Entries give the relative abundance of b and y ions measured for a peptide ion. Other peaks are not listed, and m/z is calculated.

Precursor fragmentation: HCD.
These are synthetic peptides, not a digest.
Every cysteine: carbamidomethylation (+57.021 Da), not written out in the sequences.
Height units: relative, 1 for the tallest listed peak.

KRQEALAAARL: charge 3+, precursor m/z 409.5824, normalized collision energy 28
```text
132.102 / 0.04 y1+
207.135 / 0.01 b3++
215.642 / 0.03 y4++
251.161 / 0.06 y5++
271.656 / 0.06 b4++
285.203 / 0.01 b2+
288.203 / 0.01 y2+
307.174 / 0.22 b5++
307.703 / 0.02 y6++
359.240 / 0.17 y3+
363.716 / 0.30 b6++
399.235 / 0.09 b7++
413.262 / 0.02 b3+
430.277 / 0.62 y4+
434.754 / 0.02 b8++
501.314 / 1.00 y5+
542.305 / 0.06 b4+
613.342 / 0.16 b5+
614.398 / 0.17 y6+
726.426 / 0.06 b6+
797.463 / 0.01 b7+
```

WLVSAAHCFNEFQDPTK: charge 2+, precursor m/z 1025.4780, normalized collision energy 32
```text
147.113 / 0.22 y1+
248.160 / 0.22 y2+
300.171 / 0.33 b2+
345.213 / 1.00 y3+
460.240 / 0.09 y4+
711.809 / 0.09 y11++
735.367 / 0.08 y6+
765.404 / 0.07 b7+
782.846 / 0.09 y13++
826.362 / 0.09 y14++
978.453 / 0.09 y8+
1125.521 / 0.08 y9+
1285.552 / 0.38 y10+
1422.611 / 0.28 y11+
1462.657 / 0.08 b12+
1493.648 / 0.09 y12+
1705.743 / 0.28 b14+
```

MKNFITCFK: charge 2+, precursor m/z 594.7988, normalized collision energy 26
```text
147.113 / 0.05 y1+
260.143 / 0.28 b2+
294.181 / 0.04 y2+
374.186 / 0.11 b3+
454.212 / 0.07 y3+
521.254 / 0.06 b4+
529.279 / 0.26 y8++
555.260 / 0.23 y4+
634.338 / 0.05 b5+
668.344 / 0.21 y5+
735.386 / 0.02 b6+
815.412 / 0.29 y6+
895.416 / 0.03 b7+
929.455 / 1.00 y7+
1042.485 / 0.03 b8+
1057.550 / 0.07 y8+
```

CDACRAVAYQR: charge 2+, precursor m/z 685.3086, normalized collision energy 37
```text
175.119 / 0.86 y1+
276.065 / 0.26 b2+
303.178 / 0.05 y2+
347.102 / 0.18 b3+
452.692 / 0.07 b8++
537.278 / 0.19 y4+
547.780 / 1.00 y9++
636.346 / 0.19 y5+
707.383 / 0.28 y6+
833.339 / 0.06 b7+
904.376 / 0.19 b8+
1067.440 / 0.10 b9+
1195.498 / 0.08 b10+
```

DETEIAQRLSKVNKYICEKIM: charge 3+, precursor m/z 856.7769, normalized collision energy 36
```text
150.058 / 0.17 y1+
245.077 / 1.00 b2+
263.142 / 0.28 y2+
346.124 / 0.33 b3+
391.237 / 0.12 y3+
472.228 / 0.02 b8++
475.167 / 0.26 b4+
520.280 / 0.05 y4+
588.251 / 0.08 b5+
659.288 / 0.03 b6+
680.311 / 0.08 y5+
685.867 / 0.10 b12++
742.889 / 0.04 b13++
806.936 / 0.06 b14++
813.441 / 0.03 y13++
888.468 / 0.07 b15++
945.010 / 0.07 b16++
1056.532 / 0.04 b9+
1089.547 / 0.10 b18++
1143.564 / 0.08 b10+
1162.627 / 0.04 y19++
1271.659 / 0.07 b11+
```

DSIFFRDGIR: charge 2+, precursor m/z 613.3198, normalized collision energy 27
```text
175.119 / 0.15 y1+
203.066 / 0.03 b2+
288.203 / 0.01 y2+
316.150 / 0.05 b3+
345.224 / 0.52 y3+
382.214 / 0.01 y6++
455.748 / 0.02 y7++
460.251 / 0.03 y4+
463.219 / 0.01 b4+
512.290 / 0.02 y8++
555.806 / 1.00 y9++
610.287 / 0.01 b5+
616.353 / 0.01 y5+
763.421 / 0.01 y6+
766.388 / 0.04 b6+
881.415 / 0.29 b7+
910.489 / 0.01 y7+
938.437 / 0.01 b8+
1051.521 / 0.07 b9+
```

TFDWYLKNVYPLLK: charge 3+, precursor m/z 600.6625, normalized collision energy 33
```text
147.113 / 0.30 y1+
187.144 / 0.01 y3++
235.670 / 0.02 y4++
249.123 / 0.33 b2+
260.197 / 0.38 y2+
364.150 / 0.20 b3+
373.281 / 0.07 y3+
470.334 / 1.00 y4+
487.805 / 0.14 y8++
544.347 / 0.09 y9++
550.230 / 0.04 b4+
625.879 / 0.22 y10++
633.397 / 0.40 y5+
713.293 / 0.05 b5+
718.919 / 0.29 y11++
732.465 / 0.14 y6+
776.432 / 0.65 y12++
826.377 / 0.02 b6+
846.508 / 0.48 y7+
849.966 / 0.18 y13++
954.472 / 0.01 b7+
974.603 / 0.34 y8+
1068.515 / 0.06 b8+
1087.687 / 0.22 y9+
1167.583 / 0.03 b9+
1250.751 / 0.08 y10+
1330.647 / 0.01 b10+
```

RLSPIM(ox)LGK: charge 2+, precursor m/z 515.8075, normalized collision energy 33
```text
147.113 / 0.38 y1+
204.134 / 0.89 y2+
227.642 / 0.04 b4++
270.192 / 0.10 b2+
284.184 / 0.08 b5++
317.218 / 0.39 y3+
357.224 / 0.20 b3+
357.702 / 0.41 b6++
381.215 / 0.01 y7++
414.244 / 0.02 b7++
454.277 / 0.09 b4+
464.254 / 0.11 y4+
567.361 / 1.00 b5+
577.338 / 0.01 y5+
674.391 / 0.07 y6+
714.397 / 0.64 b6+
761.423 / 0.04 y7+
827.481 / 0.19 b7+
874.507 / 0.03 y8+
884.502 / 0.24 b8+
```

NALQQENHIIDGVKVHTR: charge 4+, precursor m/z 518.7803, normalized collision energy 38
```text
175.119 / 0.26 y1+
186.087 / 0.42 b2+
207.116 / 0.14 y3++
256.651 / 0.09 y4++
276.167 / 0.21 y2+
299.171 / 0.23 b3+
320.698 / 0.30 y5++
398.743 / 0.41 y7++
413.226 / 0.79 y3+
425.582 / 0.03 y11+++
456.257 / 0.16 y8++
512.294 / 1.00 y4+
512.799 / 0.26 y9++
569.341 / 0.13 y10++
581.304 / 0.05 b10++
637.870 / 0.16 y11++
640.389 / 0.70 y5+
694.891 / 0.09 y12++
739.457 / 0.08 y6+
759.413 / 0.11 y13++
796.479 / 0.68 y7+
823.442 / 0.05 y14++
911.506 / 0.63 y8+
1024.590 / 0.78 y9+
1137.674 / 0.23 y10+
```

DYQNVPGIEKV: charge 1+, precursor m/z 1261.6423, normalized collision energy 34
```text
246.181 / 0.07 y2+
279.098 / 0.07 b2+
375.224 / 0.07 y3+
407.156 / 0.17 b3+
488.308 / 0.02 y4+
521.199 / 0.29 b4+
545.329 / 0.03 y5+
620.267 / 0.19 b5+
642.382 / 1.00 y6+
717.320 / 0.01 b6+
741.451 / 0.06 y7+
774.342 / 0.01 b7+
855.493 / 0.02 y8+
887.426 / 0.02 b8+
983.552 / 0.01 y9+
1146.615 / 0.01 y10+
```

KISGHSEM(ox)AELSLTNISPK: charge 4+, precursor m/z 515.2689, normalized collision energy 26
```text
147.113 / 0.07 y1+
242.186 / 0.01 b2+
244.166 / 0.22 y2+
262.153 / 0.01 b5++
279.666 / 0.02 y5++
296.141 / 0.01 b8+++
330.190 / 0.17 y6++
331.198 / 0.27 y3+
362.834 / 0.07 b10+++
370.190 / 0.01 b7++
386.732 / 0.07 y7++
429.540 / 0.09 b12+++
443.708 / 0.10 b8++
444.282 / 0.18 y4+
479.227 / 0.27 b9++
500.917 / 0.11 b14+++
523.299 / 0.03 b5+
543.748 / 0.90 b10++
558.325 / 0.55 y5+
577.286 / 0.02 y16+++
600.290 / 0.52 b11++
605.637 / 0.01 b17+++
637.988 / 0.02 b18+++
643.806 / 0.73 b12++
659.372 / 1.00 y6+
700.348 / 0.11 b13++
750.872 / 0.02 b14++
772.456 / 0.24 y7+
807.893 / 0.04 b15++
859.488 / 0.22 y8+
972.572 / 0.01 y9+
1086.488 / 0.05 b10+
```

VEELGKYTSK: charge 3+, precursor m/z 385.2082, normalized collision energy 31
```text
147.113 / 0.49 y1+
168.100 / 0.06 y3++
229.118 / 0.32 b2+
234.145 / 0.34 y2+
313.679 / 0.10 y5++
335.193 / 0.39 y3+
342.190 / 0.25 y6++
358.161 / 0.08 b3+
398.732 / 0.55 y7++
463.253 / 0.27 y8++
498.256 / 0.58 y4+
527.774 / 0.59 y9++
528.266 / 0.26 b5+
626.351 / 0.17 y5+
683.372 / 1.00 y6+
796.456 / 0.49 y7+
```